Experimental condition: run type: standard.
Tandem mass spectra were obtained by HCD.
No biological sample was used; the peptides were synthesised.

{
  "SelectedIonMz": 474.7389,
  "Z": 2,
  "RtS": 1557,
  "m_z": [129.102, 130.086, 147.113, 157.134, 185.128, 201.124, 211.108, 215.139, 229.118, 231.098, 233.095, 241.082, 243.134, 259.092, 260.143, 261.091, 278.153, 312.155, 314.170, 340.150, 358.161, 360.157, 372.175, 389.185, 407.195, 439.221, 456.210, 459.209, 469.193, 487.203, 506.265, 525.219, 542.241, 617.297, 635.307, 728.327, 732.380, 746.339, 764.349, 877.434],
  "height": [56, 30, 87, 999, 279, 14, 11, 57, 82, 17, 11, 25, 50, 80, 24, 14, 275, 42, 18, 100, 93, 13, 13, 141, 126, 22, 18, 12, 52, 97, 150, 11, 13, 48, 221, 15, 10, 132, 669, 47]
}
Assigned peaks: {"129.102": "y1-H2O", "130.086": "y1-NH3", "147.113": "y1", "157.134": "a2", "185.128": "b2", "201.124": "EV-CO internal", "211.108": "EV-H2O internal", "215.139": "LE-CO internal", "229.118": "EV internal", "231.098": "EE-CO internal", "233.095": "EM-CO internal", "241.082": "EE-H2O internal", "243.134": "LE internal", "259.092": "EE internal", "260.143": "y2-H2O", "261.091": "EM internal", "278.153": "y2", "314.170": "b3", "340.150": "EEV-H2O internal", "358.161": "EEV internal", "360.157": "VEM internal", "372.175": "LEE internal", "389.185": "y3-H2O", "407.195": "y3", "439.221": "y7 2+", "487.203": "EEVE internal", "506.265": "y4", "617.297": "y5-H2O", "635.307": "y5", "746.339": "y6-H2O", "764.349": "y6", "877.434": "y7"}
Likeliest peptide: ALEEVEMK, confident
PTMs: none
Formula: C40H69N9O15S
Monoisotopic mass: 947.4634 Da
Precursor mass error: -0.1 ppm
Matched intensity: 96%
Cleavages seen: 7 of 7
Neutral mass: 947.463 Da
Residues whose order the peaks leave open: none